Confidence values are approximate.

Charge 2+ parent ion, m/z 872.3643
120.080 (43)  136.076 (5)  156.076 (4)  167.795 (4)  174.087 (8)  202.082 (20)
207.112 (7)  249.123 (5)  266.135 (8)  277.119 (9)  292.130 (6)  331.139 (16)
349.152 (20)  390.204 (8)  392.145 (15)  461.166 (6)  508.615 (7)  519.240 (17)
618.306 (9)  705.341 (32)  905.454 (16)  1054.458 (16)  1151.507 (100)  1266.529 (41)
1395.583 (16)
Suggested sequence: NSFEDPC(mmts)SLSVENEK
Confidence: 99%
Could also be: none found
Theoretical neutral mass: 1742.7128 Da; Error: +0.7 ppm; Intensity explained: 91%; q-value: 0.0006; Source protein: Mucin-5AC (MUC5AC, P98088); Protein positions: 611-625; Protein's organism: Homo sapiens; Neutral mass: 1742.714 Da; Stretches of unproven order: N1-S2, S8-L9, N13-K15
Interpreted peaks:
* 390.204 = y3+
* 519.240 = y4+
* 618.306 = y5+
* 705.341 = y6+
* 905.454 = y8+
* 1054.458 = y9+
* 1151.507 = y10+
* 1266.529 = y11+
* 1395.583 = y12+
* 202.082 = b2+
* 349.152 = b3+
* 331.139 = b3-H2O+
* 461.166 = b4-NH3+
* 174.087 = a2+
* 249.123 = int. FE-CO
* 277.119 = int. FE
* 392.145 = int. FED
* 120.080 = imm F

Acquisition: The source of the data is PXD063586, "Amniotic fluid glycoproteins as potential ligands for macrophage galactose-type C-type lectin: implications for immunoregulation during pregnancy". The sample is from Homo sapiens. Experimental condition: material: amniotic fluid. Proteins were proteolysed with trypsin. MS/MS acquired on Orbitrap Exploris 480.